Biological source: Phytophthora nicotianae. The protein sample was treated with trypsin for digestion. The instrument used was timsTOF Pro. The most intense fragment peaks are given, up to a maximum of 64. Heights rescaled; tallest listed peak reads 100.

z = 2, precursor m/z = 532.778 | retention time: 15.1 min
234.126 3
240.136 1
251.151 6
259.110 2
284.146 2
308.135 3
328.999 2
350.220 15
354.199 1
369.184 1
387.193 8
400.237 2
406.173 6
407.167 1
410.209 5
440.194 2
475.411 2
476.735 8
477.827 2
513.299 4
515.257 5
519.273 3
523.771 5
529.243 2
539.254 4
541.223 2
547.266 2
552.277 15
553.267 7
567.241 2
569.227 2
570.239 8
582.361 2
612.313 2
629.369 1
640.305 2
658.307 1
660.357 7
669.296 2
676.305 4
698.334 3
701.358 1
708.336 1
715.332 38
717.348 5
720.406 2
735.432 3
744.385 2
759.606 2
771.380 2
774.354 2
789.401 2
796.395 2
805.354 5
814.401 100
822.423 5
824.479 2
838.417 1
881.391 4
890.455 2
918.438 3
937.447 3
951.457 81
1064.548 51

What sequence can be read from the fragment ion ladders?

From precursor m/z 532.778 and charge 2+, the neutral mass comes to 1063.541 Da.

y ladder, starting at 19.018 for water plus a proton, read from the C-terminus:
y 715.332: +696.314 = an unassigned stretch
y 814.401: +99.069 = V
y 951.457: +137.056 = H
Beyond the last y ion, up to the whole peptide (MH+): 113.09 = L/I

b ladder, read from the N-terminal end, beginning with a proton (1.007):
b2 251.151: +250.144 = perhaps H + L/I (order unknown)
b3 350.220: +99.069 = V
b5 660.357: +310.137 = perhaps F + Y (order unknown)
b6 789.401: +129.044 = E
b7 918.438: +129.037 = E
The gap from the last b ion to the whole peptide (MH+, less water) is 128.10, which corresponds to K

These singly charged ions give only part of the sequence: LHV[gap 310.137]EEK. Read L as L or I.

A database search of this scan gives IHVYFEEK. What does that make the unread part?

- YF: calculated 310.132, observed 310.137
Its calculated mass is 1063.534 Da, and the precursor gives 1063.541.

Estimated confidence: 99%
Marked peaks:
b2+ 251.151
b3+ 350.220
y3-H2O+ 387.193
int VYF 410.209
p-H2O++ 523.771
int VYFE 539.254
int HVYF 547.266
int YFEE 569.227
b5+ 660.357
y5+ 715.332
b6-H2O+ 771.380
b6+ 789.401
y6-H2O+ 796.395
y6+ 814.401
b7+ 918.438
y7+ 951.457
p+ 1064.548